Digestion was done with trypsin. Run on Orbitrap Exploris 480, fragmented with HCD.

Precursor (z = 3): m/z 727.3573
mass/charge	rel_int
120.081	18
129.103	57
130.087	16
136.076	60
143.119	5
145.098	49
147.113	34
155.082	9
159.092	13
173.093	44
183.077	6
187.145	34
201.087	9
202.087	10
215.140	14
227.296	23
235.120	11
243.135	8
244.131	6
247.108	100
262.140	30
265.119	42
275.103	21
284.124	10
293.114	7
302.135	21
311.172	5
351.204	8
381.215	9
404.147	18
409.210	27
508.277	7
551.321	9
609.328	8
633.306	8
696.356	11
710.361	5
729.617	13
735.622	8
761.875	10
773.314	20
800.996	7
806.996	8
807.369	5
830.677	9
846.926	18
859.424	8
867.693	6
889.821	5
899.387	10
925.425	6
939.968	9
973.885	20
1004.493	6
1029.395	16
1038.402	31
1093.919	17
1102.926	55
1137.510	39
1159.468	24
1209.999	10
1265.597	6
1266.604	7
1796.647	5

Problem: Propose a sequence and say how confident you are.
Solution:
* TAEWGLSAVKPDSGDDGISFK (0.99)

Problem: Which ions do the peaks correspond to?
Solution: y1 +K 147.113; y3 +SF 381.215; y5 +GI 551.321; y9 925.425; y11 +PD 1137.510; y12 +K 1265.597; y12(2+) 633.306; y15(2+) +SAV 761.875; y17(2+) +GL 846.926; y18(2+) +W 939.968; y19(2+) +E 1004.493; b2 +TA 173.093; b3 +E 302.135; y1-H2O 129.103; y1-NH3 130.087; b2-H2O 155.082; b3-H2O 284.124; a2 145.098; immonium F 120.081; immonium W 159.092; y12 13C 1266.604

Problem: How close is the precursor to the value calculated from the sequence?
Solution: Error +3.1 ppm vs. calculated m/z 727.3551.

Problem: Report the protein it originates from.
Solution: Phototropin-2 (PHOT2, P93025), residues 70 to 90; number of other genes with the same peptide: 1.